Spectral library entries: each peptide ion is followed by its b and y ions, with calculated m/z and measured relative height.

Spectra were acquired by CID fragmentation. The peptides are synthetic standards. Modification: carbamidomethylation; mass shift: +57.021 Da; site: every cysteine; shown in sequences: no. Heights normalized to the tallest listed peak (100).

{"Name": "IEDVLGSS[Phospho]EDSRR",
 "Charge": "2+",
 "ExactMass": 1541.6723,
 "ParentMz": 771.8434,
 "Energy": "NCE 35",
 "peak_list": [[358.16,7,"b3"],[415.16,1,"y6 2+"],[418.25,17,"y3"],[457.23,11,"b4"],[458.68,1,"y7 2+"],[487.19,4,"y8 2+"],[533.28,5,"y4"],[543.73,9,"y9 2+"],[570.31,8,"b5"],[593.27,30,"y10 2+"],[627.33,4,"b6"],[650.78,25,"y11 2+"],[662.32,9,"y5"],[714.37,100,"b7"],[715.30,8,"y12 2+"],[829.32,5,"y6"],[916.35,5,"y7"],[973.37,22,"y8"],[1010.41,3,"b9"],[1086.46,7,"y9"],[1125.43,4,"b10"],[1368.57,2,"b12"]]}

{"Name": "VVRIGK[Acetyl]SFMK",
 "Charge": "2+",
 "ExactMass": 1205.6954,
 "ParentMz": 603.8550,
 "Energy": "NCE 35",
 "peak_list": [[199.14,4,"b2"],[263.18,1,"b5 2+"],[278.15,26,"y2"],[341.68,4,"y5 2+"],[348.23,5,"b6 2+"],[355.25,25,"b3"],[370.19,1,"y6 2+"],[391.75,8,"b7 2+"],[425.22,14,"y3"],[465.28,17,"b8 2+"],[468.33,8,"b4"],[504.79,16,"y8 2+"],[512.25,27,"y4"],[525.35,11,"b5"],[530.80,6,"b9 2+"],[554.32,22,"y9 2+"],[682.36,6,"y5"],[695.46,39,"b6"],[739.38,19,"y6"],[782.49,34,"b7"],[852.46,32,"y7"],[929.56,96,"b8"],[1008.57,10,"y8"],[1060.60,100,"b9"]]}

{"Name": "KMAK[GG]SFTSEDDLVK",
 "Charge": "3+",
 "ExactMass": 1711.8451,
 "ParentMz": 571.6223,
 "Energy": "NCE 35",
 "peak_list": [[246.18,8,"y2"],[260.14,11,"b2"],[287.16,2,"b4 2+"],[295.16,3,"y5 2+"],[330.68,3,"b5 2+"],[331.18,13,"b3"],[359.27,8,"y3"],[403.20,14,"y7 2+"],[404.21,32,"b6 2+"],[453.72,24,"y8 2+"],[454.74,38,"b7 2+"],[474.29,8,"y4"],[498.25,14,"b8 2+"],[527.26,19,"y9 2+"],[562.77,100,"b9 2+"],[589.32,19,"y5"],[620.29,8,"b10 2+"],[660.35,16,"b5"],[677.80,8,"b11 2+"],[691.84,7,"y11 2+"],[718.36,60,"y6"],[727.36,13,"y12 2+"],[734.34,21,"b12 2+"],[783.88,48,"b13 2+"],[792.88,30,"y13 2+"],[805.39,72,"y7"],[807.42,28,"b6"],[906.44,47,"y8"],[908.47,12,"b7"],[995.50,8,"b8"],[1053.51,1,"y9"],[1140.54,3,"y10"]]}

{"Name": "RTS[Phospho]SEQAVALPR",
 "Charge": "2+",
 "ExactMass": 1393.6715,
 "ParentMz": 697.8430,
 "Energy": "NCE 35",
 "peak_list": [[258.16,33,"b2"],[272.17,56,"y2"],[313.70,4,"y6 2+"],[385.26,47,"y3"],[420.67,8,"b7 2+"],[425.15,5,"b3"],[456.29,79,"y4"],[470.20,3,"b8 2+"],[505.72,5,"b9 2+"],[512.19,2,"b4"],[555.36,52,"y5"],[562.26,2,"b10 2+"],[569.27,8,"y10 2+"],[610.79,13,"b11 2+"],[619.79,4,"y11 2+"],[641.23,67,"b5"],[754.46,49,"y7"],[769.29,32,"b6"],[840.32,17,"b7"],[883.50,19,"y8"],[939.39,47,"b8"],[970.53,100,"y9"],[1010.43,43,"b9"],[1123.51,71,"b10"],[1137.53,33,"y10"],[1220.57,3,"b11"],[1238.58,2,"y11"]]}

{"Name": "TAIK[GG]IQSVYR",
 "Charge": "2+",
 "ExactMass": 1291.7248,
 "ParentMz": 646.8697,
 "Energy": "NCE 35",
 "peak_list": [[286.18,4,"b3"],[321.20,2,"b5 2+"],[338.18,20,"y2"],[437.25,9,"y3"],[504.29,33,"y7 2+"],[524.28,38,"y4"],[528.31,26,"b4"],[560.83,100,"y8 2+"],[596.35,7,"y9 2+"],[641.40,4,"b5"],[652.34,14,"y5"],[765.43,55,"y6"],[769.46,19,"b6"],[856.49,5,"b7"],[955.56,13,"b8"],[1007.56,24,"y7"],[1118.62,7,"b9"],[1120.65,3,"y8"]]}

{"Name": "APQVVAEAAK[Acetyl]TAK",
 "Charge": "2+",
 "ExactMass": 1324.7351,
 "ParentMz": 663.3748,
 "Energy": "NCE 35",
 "peak_list": [[218.15,2,"y2"],[297.16,5,"b3"],[319.20,12,"y3"],[396.22,27,"b4"],[416.23,1,"y8 2+"],[465.77,1,"y9 2+"],[489.30,22,"y4"],[495.29,35,"b5"],[560.34,24,"y5"],[566.33,23,"b6"],[579.33,7,"y11 2+"],[627.86,28,"y12 2+"],[631.38,31,"y6"],[695.37,13,"b7"],[760.42,44,"y7"],[766.41,15,"b8"],[831.46,100,"y8"],[837.45,13,"b9"],[930.53,73,"y9"],[1007.55,15,"b10"],[1029.59,26,"y10"],[1108.60,3,"b11"],[1157.65,9,"y11"],[1179.64,4,"b12"]]}

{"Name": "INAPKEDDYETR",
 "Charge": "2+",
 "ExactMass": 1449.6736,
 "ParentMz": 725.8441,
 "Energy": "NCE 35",
 "peak_list": [[228.13,14,"b2"],[276.17,33,"y2"],[299.17,15,"b3"],[405.21,3,"y3"],[523.74,3,"b9 2+"],[524.32,3,"b5"],[528.24,16,"y8 2+"],[568.27,69,"y4"],[576.76,100,"y9 2+"],[612.28,67,"y10 2+"],[638.79,2,"b11 2+"],[653.36,7,"b6"],[669.30,34,"y11 2+"],[683.30,28,"y5"],[768.39,14,"b7"],[798.33,26,"y6"],[883.42,36,"b8"],[927.37,46,"y7"],[1046.48,1,"b9"],[1055.46,9,"y8"],[1152.52,82,"y9"],[1175.52,19,"b10"],[1223.55,12,"y10"],[1276.57,2,"b11"]]}

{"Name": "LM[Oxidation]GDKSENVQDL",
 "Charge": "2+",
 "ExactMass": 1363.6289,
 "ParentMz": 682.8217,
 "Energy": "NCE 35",
 "peak_list": [[247.13,4,"y2"],[261.13,4,"b2"],[375.19,17,"y3"],[389.18,2,"b7 2+"],[433.18,6,"b4"],[446.20,4,"b8 2+"],[474.26,7,"y4"],[495.73,7,"b9 2+"],[524.25,5,"y9 2+"],[559.76,38,"b10 2+"],[561.27,8,"b5"],[588.30,6,"y5"],[617.27,100,"b11 2+"],[626.28,22,"y11 2+"],[648.30,17,"b6"],[717.34,3,"y6"],[777.34,9,"b7"],[804.37,3,"y7"],[891.39,15,"b8"],[932.47,4,"y8"],[990.46,49,"b9"],[1047.50,2,"y9"],[1104.52,15,"y10"],[1118.51,11,"b10"]]}

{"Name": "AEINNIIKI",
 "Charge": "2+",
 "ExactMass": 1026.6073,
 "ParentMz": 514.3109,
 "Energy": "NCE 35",
 "peak_list": [[201.09,21,"b2"],[243.69,1,"y4 2+"],[260.20,77,"y2"],[314.17,9,"b3"],[357.73,1,"y6 2+"],[373.28,26,"y3"],[414.27,15,"y7 2+"],[428.21,3,"b4"],[448.76,46,"b8 2+"],[478.79,6,"y8 2+"],[486.36,17,"y4"],[542.26,9,"b5"],[600.41,5,"y5"],[655.34,26,"b6"],[714.45,30,"y6"],[768.43,100,"b7"],[827.53,51,"y7"],[896.52,39,"b8"]]}

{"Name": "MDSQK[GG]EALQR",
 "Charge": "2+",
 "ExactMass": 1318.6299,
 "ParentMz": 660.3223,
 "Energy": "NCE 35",
 "peak_list": [[247.07,8,"b2"],[303.18,38,"y2"],[334.11,4,"b3"],[416.26,49,"y3"],[417.18,11,"b6 2+"],[429.74,7,"y6 2+"],[462.17,7,"b4"],[487.30,69,"y4"],[493.77,11,"y7 2+"],[509.24,4,"b8 2+"],[537.29,100,"y8 2+"],[573.27,2,"b9 2+"],[594.80,24,"y9 2+"],[616.34,87,"y5"],[704.30,24,"b5"],[833.35,22,"b6"],[858.48,57,"y6"],[904.38,20,"b7"],[986.54,6,"y7"],[1017.47,22,"b8"],[1073.57,8,"y8"],[1145.53,18,"b9"],[1188.60,4,"y9"]]}

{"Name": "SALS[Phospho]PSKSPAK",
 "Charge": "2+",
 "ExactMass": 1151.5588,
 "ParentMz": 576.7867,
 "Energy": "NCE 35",
 "peak_list": [[218.15,4,"y2"],[272.16,7,"b3"],[309.18,1,"y6 2+"],[315.20,40,"y3"],[357.71,4,"y7 2+"],[376.17,1,"b7 2+"],[402.23,100,"y4"],[419.69,3,"b8 2+"],[439.16,6,"b4"],[441.21,28,"y8 2+"],[468.22,2,"b9 2+"],[497.75,48,"y9 2+"],[503.73,8,"b10 2+"],[530.33,10,"y5"],[533.27,11,"y10 2+"],[536.21,5,"b5"],[617.36,4,"y6"],[623.24,3,"b6"],[714.41,81,"y7"],[751.34,48,"b7"],[838.37,25,"b8"],[881.41,16,"y8"],[935.42,2,"b9"],[994.50,4,"y9"],[1006.46,21,"b10"]]}

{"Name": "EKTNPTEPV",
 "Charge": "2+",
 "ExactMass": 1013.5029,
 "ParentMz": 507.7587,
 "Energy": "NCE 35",
 "peak_list": [[215.14,100,"y2"],[344.18,12,"y3"],[359.19,1,"b3"],[400.69,3,"b7 2+"],[445.23,3,"y4"],[449.22,13,"b8 2+"],[473.24,11,"b4"],[542.28,31,"y5"],[656.33,3,"y6"],[671.34,8,"b6"],[757.37,10,"y7"],[800.38,79,"b7"]]}